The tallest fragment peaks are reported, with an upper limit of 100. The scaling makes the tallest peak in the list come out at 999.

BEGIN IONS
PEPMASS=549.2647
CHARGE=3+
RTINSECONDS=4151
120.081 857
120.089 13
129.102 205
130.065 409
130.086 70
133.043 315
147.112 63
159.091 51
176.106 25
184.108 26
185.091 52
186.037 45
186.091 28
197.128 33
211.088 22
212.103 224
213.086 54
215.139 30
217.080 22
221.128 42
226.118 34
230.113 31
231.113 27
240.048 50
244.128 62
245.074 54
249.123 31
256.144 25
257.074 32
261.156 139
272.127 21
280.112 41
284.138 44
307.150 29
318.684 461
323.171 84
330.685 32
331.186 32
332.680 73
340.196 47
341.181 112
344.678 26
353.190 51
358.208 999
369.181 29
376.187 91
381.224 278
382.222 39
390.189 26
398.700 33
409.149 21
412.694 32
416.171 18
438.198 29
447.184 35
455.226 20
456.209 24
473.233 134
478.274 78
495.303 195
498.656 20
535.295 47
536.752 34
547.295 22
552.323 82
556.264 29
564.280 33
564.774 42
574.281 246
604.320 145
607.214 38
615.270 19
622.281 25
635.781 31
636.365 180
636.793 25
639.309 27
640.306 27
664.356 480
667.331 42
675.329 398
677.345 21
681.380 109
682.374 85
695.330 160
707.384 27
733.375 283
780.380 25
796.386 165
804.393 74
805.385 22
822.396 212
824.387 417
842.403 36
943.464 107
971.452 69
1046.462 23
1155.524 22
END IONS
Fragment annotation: 147.112 is y1; 261.156 is y2; 358.208 is y3; 473.233 is y4; 574.281 is y5; 675.329 is y6; 822.396 is y7; 381.224 is b3; 478.274 is b4; 664.356 is b5; 332.680 is b5++; 824.387 is b6; 412.694 is b6++; 971.452 is b7; 536.752 is b8++; 129.102 is y1-H2O; 130.086 is y1-NH3; 244.128 is y2-NH3; 340.196 is y3-H2O; 341.181 is y3-NH3; 455.226 is y4-H2O; 456.209 is y4-NH3; 556.264 is y5-H2O; 804.393 is y7-H2O; 1155.524 is b9-H2O; 635.781 is b10-H2O++; 197.128 is a2; 796.386 is a6; 943.464 is a7; 184.108 is PN-CO internal; 185.091 is DP-CO internal; 212.103 is PN internal; 213.086 is DP internal; 217.080 is TD internal; 221.128 is FT-CO internal; 231.113 is FT-H2O internal; 249.123 is FT internal; 256.144 is PW-CO internal; 284.138 is PW internal; 409.149 is C[+57.0215]FT internal; 120.081 is immonium F; 133.043 is immonium C(cam); 159.091 is immonium W
Candidate sequences:
1. [-18.0106]-ELRPWC[+57.0215]FTTDPNK, probability 70%
2. anything else, probability 30%
Measured neutral mass: 1644.772 Da

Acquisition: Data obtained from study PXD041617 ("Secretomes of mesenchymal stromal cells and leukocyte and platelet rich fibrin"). Taxon: Homo sapiens. Recorded for this sample: material: L-PRF conditioned medium; extract: conditioned medium, 3 kDa ultrafiltration. Protein cleavage by trypsin. Instrument = LTQ Orbitrap Elite; fragmentation = HCD.